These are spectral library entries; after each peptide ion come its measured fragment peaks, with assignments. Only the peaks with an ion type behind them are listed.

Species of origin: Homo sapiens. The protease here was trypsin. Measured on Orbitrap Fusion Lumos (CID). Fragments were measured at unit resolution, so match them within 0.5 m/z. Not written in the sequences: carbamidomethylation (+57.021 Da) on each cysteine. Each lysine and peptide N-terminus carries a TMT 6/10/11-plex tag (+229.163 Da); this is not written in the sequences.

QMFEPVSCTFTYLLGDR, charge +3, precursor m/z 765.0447
347.20: 383 y3
460.29: 230 y4
489.32: 127 b2
573.36: 212 y5
619.33: 90 b3-NH3
636.31: 199 b3
637.34: 90 b3 M+1
666.87: 180 y11++
720.06: 936 b10-H2O++
729.01: 953 b10++
736.39: 152 y6
779.33: 124 b11++
837.43: 237 y7
838.49: 107 y7 M+1
852.13: 878 b12-H2O++
860.93: 114 b12++
917.78: 999 b13++
961.50: 305 b6
962.49: 185 b6 M+1
974.30: 879 b14++
984.57: 116 y8
1085.49: 90 y9
Est. probability: 99%

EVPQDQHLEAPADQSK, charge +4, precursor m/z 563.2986
296.19: 100 y3++
376.28: 421 y1
377.27: 57 y1 M+1
463.28: 467 y2
464.28: 52 y2 M+1
591.41: 45 y3
653.44: 258 b9++
689.03: 999 b10++
773.06: 712 b12++
830.58: 528 b13++
894.73: 86 b14++
Est. probability: 99%

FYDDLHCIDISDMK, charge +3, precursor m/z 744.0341
376.30: 195 y1
507.31: 453 y2
508.44: 129 y2 M+1
510.91: 356 b6++
591.01: 614 b7++
622.30: 295 y3
623.27: 82 y3 M+1
647.40: 386 b8++
655.43: 224 b3
656.31: 108 b3 M+1
674.26: 67 y9++
704.77: 999 b9++
709.39: 799 y4
710.39: 292 y4 M+1
731.10: 861 y10++
761.69: 387 b10++
770.32: 845 b4
771.38: 315 b4 M+1
788.58: 155 y11++
805.13: 278 b11++
822.42: 311 y5
823.51: 132 y5 M+1
862.56: 673 b12++
883.42: 281 b5
884.51: 108 b5 M+1
920.46: 73 y6-NH3
927.60: 186 y13++
937.51: 513 y6
938.57: 310 y6 M+1
1020.49: 197 b6
1021.65: 59 b6 M+1
1050.56: 226 y7
1051.63: 136 y7 M+1
1210.67: 188 y8
1211.61: 76 y8 M+1
Est. probability: 99%

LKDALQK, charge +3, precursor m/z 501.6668
350.69: 37 b2++
376.26: 66 y1
408.38: 999 b3++
443.89: 175 b4++
486.43: 112 y2-H2O
495.67: 78 p-H2O+++
564.44: 94 b6++
580.93: 106 y6++
617.41: 58 y3
688.47: 406 y4
689.46: 70 y4 M+1
803.52: 29 y5
815.54: 23 b3
Est. probability: 99%

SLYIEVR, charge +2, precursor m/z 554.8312
175.15: 46 y1
274.19: 427 y2
546.17: 582 p-H2O++
593.36: 94 b3
679.38: 50 y5
706.41: 91 b4
707.43: 31 b4 M+1
792.47: 40 y6
835.53: 999 b5
836.54: 75 b5 M+1
934.52: 98 b6
Est. probability: 98%